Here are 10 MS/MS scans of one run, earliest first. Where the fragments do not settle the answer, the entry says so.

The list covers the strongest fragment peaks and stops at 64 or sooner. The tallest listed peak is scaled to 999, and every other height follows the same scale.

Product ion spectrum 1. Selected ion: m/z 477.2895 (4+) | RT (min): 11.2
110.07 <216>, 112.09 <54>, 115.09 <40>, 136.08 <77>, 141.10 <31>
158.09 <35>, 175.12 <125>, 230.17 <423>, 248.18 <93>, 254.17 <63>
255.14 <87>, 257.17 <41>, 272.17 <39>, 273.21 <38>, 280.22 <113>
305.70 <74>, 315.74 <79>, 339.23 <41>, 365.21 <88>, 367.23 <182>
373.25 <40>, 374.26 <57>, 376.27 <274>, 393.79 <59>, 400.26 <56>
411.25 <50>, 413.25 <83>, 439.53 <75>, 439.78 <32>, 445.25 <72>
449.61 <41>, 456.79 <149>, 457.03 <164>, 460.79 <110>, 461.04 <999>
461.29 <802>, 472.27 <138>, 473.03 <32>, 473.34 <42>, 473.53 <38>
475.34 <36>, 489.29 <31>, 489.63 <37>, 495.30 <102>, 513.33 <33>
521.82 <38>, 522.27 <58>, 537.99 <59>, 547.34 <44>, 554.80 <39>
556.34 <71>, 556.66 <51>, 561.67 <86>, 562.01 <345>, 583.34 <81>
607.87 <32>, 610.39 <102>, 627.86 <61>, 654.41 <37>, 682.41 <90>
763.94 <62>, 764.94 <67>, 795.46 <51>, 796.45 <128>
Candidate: [TMT6plex]-K[TMT6plex]M[Oxidation]EIYRPHK[TMT6plex] at M+1
Estimated probability: 35%
Annotated peaks: 110.07 imm. H, 112.09 imm. R-NH3, 136.08 imm. Y, 230.17 cleaved tag, 257.17 y2^2, 305.70 y3^2, 376.27 y1, 461.04 precursor-CH4SO^4, 461.29 precursor-CH4SO^4+i, 513.33 y2, 521.82 y6^2, 610.39 y3

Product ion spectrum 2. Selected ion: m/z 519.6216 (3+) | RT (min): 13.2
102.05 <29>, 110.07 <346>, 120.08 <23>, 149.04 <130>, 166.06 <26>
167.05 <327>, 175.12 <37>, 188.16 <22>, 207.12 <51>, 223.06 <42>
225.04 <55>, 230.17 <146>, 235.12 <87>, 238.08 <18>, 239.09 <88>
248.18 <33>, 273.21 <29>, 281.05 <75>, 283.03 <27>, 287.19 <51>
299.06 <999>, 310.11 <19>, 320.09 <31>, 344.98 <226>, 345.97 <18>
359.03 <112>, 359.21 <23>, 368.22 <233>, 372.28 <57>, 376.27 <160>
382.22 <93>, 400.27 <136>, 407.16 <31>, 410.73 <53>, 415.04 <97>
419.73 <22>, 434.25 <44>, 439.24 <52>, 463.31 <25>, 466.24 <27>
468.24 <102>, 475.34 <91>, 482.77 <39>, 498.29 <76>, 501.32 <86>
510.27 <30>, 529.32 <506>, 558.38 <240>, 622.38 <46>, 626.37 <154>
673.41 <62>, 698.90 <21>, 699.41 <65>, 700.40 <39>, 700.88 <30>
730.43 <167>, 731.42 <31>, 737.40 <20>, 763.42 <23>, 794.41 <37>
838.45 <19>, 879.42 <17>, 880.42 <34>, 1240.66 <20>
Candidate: [TMT6plex]-GIEPHGN[Deamidated]M[Oxidation]VK[TMT6plex]
Estimated probability: 99%
Modified residues: a TMT 6/10/11-plex tag on the N-terminus, deamidation on N7, oxidation on M8 and a TMT 6/10/11-plex tag on K10
Annotated peaks: 102.05 imm. E, 110.07 imm. H, 230.17 cleaved tag, 287.19 b1, 310.11 internal HGN[Deamidated], 372.28 a2, 376.27 y1, 382.22 b5^2, 400.27 b2, 407.16 internal PHGN[Deamidated], 410.73 b6^2, 434.25 y6-CH4SO^2, 466.24 y6^2, 468.24 b7^2, 475.34 y2, 498.29 precursor-CH4SO^3, 501.32 a3, 529.32 b3, 558.38 y3-CH4SO, 622.38 y3, 626.37 b4, 673.41 y4-CH4SO, 730.43 y5-CH4SO, 763.42 b5

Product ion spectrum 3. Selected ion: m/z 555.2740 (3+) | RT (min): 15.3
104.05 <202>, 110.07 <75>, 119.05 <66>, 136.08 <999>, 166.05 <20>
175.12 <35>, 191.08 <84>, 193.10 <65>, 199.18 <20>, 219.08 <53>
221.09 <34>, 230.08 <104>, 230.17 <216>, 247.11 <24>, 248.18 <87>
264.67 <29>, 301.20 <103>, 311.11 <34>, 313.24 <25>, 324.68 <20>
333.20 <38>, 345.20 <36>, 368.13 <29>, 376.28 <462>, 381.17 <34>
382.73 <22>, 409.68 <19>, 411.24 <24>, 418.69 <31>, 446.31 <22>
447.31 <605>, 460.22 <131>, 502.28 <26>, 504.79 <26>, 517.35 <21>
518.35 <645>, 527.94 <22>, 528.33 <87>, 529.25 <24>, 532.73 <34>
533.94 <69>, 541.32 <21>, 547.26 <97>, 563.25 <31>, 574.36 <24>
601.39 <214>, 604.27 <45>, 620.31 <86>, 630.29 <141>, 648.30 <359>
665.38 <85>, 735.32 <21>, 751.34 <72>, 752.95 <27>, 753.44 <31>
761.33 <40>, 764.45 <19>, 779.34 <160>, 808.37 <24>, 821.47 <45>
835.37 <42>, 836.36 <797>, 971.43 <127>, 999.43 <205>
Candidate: [TMT6plex]-DN[Deamidated]STMGYM[Oxidation]AAK[TMT6plex]
Estimated probability: 99%
Modified residues: a TMT 6/10/11-plex tag on the N-terminus, deamidation on N2, oxidation on M8 and a TMT 6/10/11-plex tag on K11
Species: Gallus gallus
Annotated peaks: 104.05 imm. M, 136.08 imm. Y, 191.08 internal M[Oxidation]A-CO, 193.10 internal GY-CO, 219.08 internal M[Oxidation]A, 221.09 internal GY, 230.17 cleaved tag, 301.20 y4-CH4SO^2, 311.11 internal YM[Oxidation], 324.68 y4-NH3^2, 333.20 y4^2, 345.20 b1, 368.13 internal GYM[Oxidation], 376.28 y1, 447.31 y2, 460.22 b2, 518.35 y3, 529.25 b3-H2O, 533.94 precursor-CH4SO^3, 547.26 b3, 601.39 y4-CH4SO, 620.31 a4, 630.29 b4-H2O, 648.30 b4, 665.38 y4, 751.34 a5, 761.33 b5-H2O, 764.45 y5-CH4SO, 779.34 b5, 808.37 a6, 821.47 y6-CH4SO, 836.36 b6, 971.43 a7, 999.43 b7

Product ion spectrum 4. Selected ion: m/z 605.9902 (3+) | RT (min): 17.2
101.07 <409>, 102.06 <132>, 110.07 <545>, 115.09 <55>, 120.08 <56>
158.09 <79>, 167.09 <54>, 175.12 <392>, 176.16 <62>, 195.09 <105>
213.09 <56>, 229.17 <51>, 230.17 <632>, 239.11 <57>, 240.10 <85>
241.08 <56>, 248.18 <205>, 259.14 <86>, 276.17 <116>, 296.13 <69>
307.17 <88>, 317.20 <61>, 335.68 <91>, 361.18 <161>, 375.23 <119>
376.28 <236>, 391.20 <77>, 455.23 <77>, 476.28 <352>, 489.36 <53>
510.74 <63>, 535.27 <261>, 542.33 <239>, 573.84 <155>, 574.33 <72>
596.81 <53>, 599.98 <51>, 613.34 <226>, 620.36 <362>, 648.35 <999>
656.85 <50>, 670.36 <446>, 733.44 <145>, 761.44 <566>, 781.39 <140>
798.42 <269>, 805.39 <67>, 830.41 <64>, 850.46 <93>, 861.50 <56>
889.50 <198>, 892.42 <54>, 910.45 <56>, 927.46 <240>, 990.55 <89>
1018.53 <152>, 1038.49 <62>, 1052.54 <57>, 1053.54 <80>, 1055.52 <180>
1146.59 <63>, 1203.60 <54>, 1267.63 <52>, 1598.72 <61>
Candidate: [TMT6plex]-W[Dioxidation]SLLQEQGHTVTR
Estimated probability: 85%
Modified residues: a TMT 6/10/11-plex tag on the N-terminus and dioxidation on W1
Species: Gallus gallus
Annotated peaks: 101.07 imm. Q, 102.06 imm. E, 110.07 imm. H, 158.09 y1-NH3, 167.09 internal GH-CO, 175.12 y1, 195.09 internal GH, 230.17 cleaved tag, 239.11 internal HT, 259.14 y2-NH3, 276.17 y2, 296.13 internal GHT, 307.17 y5^2, 335.68 y6^2, 375.23 y3, 391.20 y7-NH3^2, 455.23 y8-H2O^2, 476.28 y4, 535.27 b2, 599.98 precursor-H2O^3, 613.34 y5, 620.36 a3, 648.35 b3, 670.36 y6, 733.44 a4, 761.44 b4, 781.39 y7-NH3, 798.42 y7, 861.50 a5, 889.50 b5, 927.46 y8, 990.55 a6, 1018.53 b6, 1038.49 y9-NH3, 1055.52 y9, 1146.59 b7, 1203.60 b8

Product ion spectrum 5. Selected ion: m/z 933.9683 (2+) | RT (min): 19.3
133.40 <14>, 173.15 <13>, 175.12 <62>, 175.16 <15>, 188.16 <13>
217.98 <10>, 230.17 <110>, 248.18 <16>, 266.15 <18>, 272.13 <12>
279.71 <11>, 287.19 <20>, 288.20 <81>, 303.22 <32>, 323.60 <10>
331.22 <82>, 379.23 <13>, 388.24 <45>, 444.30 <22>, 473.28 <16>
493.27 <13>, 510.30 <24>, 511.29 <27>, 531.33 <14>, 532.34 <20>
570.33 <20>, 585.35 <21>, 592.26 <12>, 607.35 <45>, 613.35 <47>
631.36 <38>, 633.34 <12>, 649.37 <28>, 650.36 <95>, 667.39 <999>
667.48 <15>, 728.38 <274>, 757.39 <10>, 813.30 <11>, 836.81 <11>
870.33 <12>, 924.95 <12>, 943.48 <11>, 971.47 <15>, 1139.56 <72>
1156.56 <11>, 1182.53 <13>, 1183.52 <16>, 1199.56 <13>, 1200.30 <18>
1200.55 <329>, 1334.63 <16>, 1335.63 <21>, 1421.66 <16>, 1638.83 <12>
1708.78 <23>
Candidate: [TMT6plex]-TGPQN[Deamidated]GWNDPPALNR
Estimated probability: 99%
Modified residues: a TMT 6/10/11-plex tag on the N-terminus and deamidation on N5
Species: Gallus gallus
Annotated peaks: 175.12 y1, 230.17 cleaved tag, 266.15 internal PPA, 272.13 y2-NH3, 303.22 a1, 331.22 b1, 379.23 internal PPAL, 388.24 b2, 473.28 y4, 493.27 internal PPALN, 570.33 y5, 585.35 a4, 613.35 b4, 650.36 y6-NH3, 667.39 y6, 728.38 b5, 943.48 a7, 971.47 b7, 1139.56 y10, 1182.53 b9-H2O, 1183.52 b9-NH3, 1200.55 b9

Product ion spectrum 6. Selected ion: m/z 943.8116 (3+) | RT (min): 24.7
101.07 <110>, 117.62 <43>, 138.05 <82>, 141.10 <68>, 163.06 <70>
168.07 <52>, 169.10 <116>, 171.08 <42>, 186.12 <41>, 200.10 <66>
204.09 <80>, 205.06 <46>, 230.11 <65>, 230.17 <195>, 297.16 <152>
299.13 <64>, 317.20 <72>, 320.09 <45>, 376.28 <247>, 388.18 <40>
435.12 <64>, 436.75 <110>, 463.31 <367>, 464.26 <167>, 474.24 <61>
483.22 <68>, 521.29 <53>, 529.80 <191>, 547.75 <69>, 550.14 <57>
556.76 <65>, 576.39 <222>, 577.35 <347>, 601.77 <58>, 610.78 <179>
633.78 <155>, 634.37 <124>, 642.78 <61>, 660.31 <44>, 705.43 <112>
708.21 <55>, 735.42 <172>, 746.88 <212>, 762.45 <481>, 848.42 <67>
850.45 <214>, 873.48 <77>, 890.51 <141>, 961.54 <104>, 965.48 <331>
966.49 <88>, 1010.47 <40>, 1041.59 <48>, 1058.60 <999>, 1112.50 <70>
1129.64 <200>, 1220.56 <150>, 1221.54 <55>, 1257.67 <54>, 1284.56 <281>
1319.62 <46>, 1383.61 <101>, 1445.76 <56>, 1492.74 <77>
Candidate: [TMT6plex]-SFLGTDDM[Oxidation]GDVSTQAPAQGELSK[TMT6plex] at M+1
Estimated probability: 90%
Modified residues: a TMT 6/10/11-plex tag on the N-terminus, oxidation on M8 and a TMT 6/10/11-plex tag on K23
Annotated peaks: 101.07 imm. Q, 141.10 internal AP-CO, 169.10 internal AP, 200.10 internal QA, 205.06 internal M[Oxidation]G, 230.11 internal TQ, 230.17 cleaved tag, 297.16 internal QAP, 317.20 b1, 320.09 internal DM[Oxidation]G, 376.28 y1, 388.18 internal STQA, 435.12 internal DDM[Oxidation]G, 436.75 y6-H2O^2, 463.31 y2, 464.26 b2, 483.22 internal PAQGE, 521.29 y8-NH3^2, 529.80 y8^2, 576.39 y3, 577.35 b3, 634.37 b4, 705.43 y4, 735.42 b5, 762.45 y5, 850.45 b6, 873.48 y6-NH3, 890.51 y6, 961.54 y7, 965.48 b7, 1041.59 y8-NH3, 1058.60 y8, 1112.50 b8, 1129.64 y9, 1220.56 b10-CH4SO, 1284.56 b10, 1319.62 b11-CH4SO, 1383.61 b11, 1445.76 y12

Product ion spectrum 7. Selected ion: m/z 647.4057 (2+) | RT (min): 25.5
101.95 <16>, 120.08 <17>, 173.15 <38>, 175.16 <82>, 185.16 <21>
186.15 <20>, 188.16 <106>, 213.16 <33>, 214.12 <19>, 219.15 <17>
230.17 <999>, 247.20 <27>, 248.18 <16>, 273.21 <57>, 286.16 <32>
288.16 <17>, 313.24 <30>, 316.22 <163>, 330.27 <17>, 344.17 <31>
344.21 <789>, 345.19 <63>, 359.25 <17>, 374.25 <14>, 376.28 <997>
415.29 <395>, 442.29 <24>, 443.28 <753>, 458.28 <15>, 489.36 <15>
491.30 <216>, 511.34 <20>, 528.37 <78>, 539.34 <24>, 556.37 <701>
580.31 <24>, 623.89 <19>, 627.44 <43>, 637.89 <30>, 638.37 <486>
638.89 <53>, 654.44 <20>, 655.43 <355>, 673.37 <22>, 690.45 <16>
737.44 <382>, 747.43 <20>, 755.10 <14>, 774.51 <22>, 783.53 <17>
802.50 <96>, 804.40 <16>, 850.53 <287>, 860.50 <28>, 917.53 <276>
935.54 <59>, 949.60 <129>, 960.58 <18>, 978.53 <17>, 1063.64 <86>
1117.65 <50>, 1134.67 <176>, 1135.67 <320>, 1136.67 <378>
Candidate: [TMT6plex]-NVIVFDK[TMT6plex] at M+1
Estimated probability: 99%
Modified residues: a TMT 6/10/11-plex tag on the N-terminus and a TMT 6/10/11-plex tag on K7
Species: Gallus gallus
Annotated peaks: 120.08 imm. F, 185.16 internal VI-CO, 213.16 internal VI, 230.17 cleaved tag, 316.22 a1, 344.21 b1, 359.25 y1-NH3, 376.28 y1, 415.29 a2, 443.28 b2, 491.30 y2, 528.37 a3, 539.34 b3-NH3, 556.37 b3, 627.44 a4, 637.89 precursor-H2O^2, 638.37 y3, 655.43 b4, 737.44 y4, 774.51 a5, 802.50 b5, 850.53 y5, 917.53 b6, 949.60 y6

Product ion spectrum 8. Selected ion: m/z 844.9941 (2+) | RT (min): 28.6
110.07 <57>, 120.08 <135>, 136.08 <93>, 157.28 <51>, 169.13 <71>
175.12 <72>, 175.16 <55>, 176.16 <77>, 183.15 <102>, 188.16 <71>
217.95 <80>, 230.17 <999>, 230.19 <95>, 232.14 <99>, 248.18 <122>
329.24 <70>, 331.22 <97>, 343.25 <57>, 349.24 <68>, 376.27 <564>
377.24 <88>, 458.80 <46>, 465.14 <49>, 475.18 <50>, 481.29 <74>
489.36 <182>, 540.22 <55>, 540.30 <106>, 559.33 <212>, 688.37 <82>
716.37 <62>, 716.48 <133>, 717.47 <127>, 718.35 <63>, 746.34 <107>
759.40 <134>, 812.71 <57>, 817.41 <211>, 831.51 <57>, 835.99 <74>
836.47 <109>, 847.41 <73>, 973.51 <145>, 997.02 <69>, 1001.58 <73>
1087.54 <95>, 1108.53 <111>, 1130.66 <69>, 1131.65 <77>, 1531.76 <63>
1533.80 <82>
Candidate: [TMT6plex]-TLDEAVN[Deamidated]NIIK[TMT6plex]
Estimated probability: 98%
Modified residues: a TMT 6/10/11-plex tag on the N-terminus, deamidation on N7 and a TMT 6/10/11-plex tag on K11
Species: Gallus gallus
Annotated peaks: 230.17 cleaved tag, 331.22 b1, 376.27 y1, 489.36 y2, 559.33 b3, 688.37 b4, 716.48 y4, 759.40 b5, 831.51 y5, 835.99 precursor-H2O^2, 836.47 precursor-NH3^2, 973.51 b7, 1087.54 b8, 1130.66 y8

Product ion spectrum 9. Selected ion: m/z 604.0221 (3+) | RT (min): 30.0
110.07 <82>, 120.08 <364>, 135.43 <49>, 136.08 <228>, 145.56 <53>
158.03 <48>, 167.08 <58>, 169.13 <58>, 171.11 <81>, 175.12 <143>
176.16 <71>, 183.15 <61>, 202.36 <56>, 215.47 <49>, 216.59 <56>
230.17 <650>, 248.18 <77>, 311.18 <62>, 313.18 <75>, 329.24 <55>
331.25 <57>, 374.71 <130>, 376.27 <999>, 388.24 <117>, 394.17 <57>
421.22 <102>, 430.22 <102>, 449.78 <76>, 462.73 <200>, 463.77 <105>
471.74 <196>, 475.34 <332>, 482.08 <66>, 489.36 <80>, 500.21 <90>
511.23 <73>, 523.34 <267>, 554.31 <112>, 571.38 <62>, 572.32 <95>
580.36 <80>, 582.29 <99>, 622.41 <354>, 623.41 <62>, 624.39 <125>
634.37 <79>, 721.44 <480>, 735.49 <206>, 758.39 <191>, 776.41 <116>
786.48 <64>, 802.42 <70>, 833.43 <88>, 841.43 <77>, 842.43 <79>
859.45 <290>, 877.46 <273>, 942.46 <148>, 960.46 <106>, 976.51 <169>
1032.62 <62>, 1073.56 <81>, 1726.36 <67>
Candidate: [TMT6plex]-ASPSADTTILFVK[TMT6plex] at M+2
Estimated probability: 90%
Modified residues: a TMT 6/10/11-plex tag on the N-terminus and a TMT 6/10/11-plex tag on K13
Annotated peaks: 120.08 imm. F, 230.17 cleaved tag, 376.27 y1, 388.24 b2, 475.34 y2, 554.31 b4-H2O, 572.32 b4, 622.41 y3, 735.49 y4, 758.39 b6, 841.43 b7-H2O, 842.43 b7-H2O+i, 1073.56 b9

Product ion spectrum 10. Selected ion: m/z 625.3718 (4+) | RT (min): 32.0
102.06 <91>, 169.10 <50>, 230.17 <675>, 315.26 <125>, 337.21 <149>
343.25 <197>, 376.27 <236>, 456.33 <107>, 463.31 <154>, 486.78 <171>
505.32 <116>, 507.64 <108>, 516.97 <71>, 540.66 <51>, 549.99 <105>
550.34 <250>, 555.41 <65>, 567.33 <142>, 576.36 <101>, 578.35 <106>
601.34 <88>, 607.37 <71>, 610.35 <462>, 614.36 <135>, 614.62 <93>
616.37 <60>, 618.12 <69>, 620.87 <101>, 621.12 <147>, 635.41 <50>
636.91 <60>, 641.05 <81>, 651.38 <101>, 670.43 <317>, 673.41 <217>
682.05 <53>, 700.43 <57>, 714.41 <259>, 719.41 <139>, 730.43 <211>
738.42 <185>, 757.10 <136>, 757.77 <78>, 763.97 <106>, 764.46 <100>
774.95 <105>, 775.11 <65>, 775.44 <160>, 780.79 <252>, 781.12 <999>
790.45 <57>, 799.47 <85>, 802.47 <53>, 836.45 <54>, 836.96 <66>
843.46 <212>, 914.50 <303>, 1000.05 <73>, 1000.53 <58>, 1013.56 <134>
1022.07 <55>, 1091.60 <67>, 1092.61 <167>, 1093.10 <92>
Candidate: [TMT6plex]-IIVDELK[TMT6plex]QEVISTSSK[TMT6plex] with a sodium ion in place of a proton (+21.982 Da); the site is not settled
Estimated probability: 90%
Species: Gallus gallus
Annotated peaks: 102.06 imm. E, 230.17 cleaved tag, 315.26 a1, 343.25 b1, 376.27 y1, 456.33 b2, 463.31 y2, 550.34 y3, 555.41 b3, 567.33 y11^3, 610.35 y12^3, 620.87 precursor-H2O^4, 621.12 precursor-H2O^4+i, 635.41 b7^2, 651.38 y4, 670.43 b4, 719.41 y15^3, 738.42 y5, 774.95 b9^2, 799.47 b5, 1013.56 y14-NH3^2, 1022.07 y14^2

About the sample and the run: The biological material was derived from Gallus gallus. Sample conditions: strain: specific-pathogen-free chicken; material: bursa of Fabricius; fraction: 8. Enzymatic digestion was performed using trypsin. Tandem mass spectra were obtained on Q Exactive Plus by means of HCD fragmentation.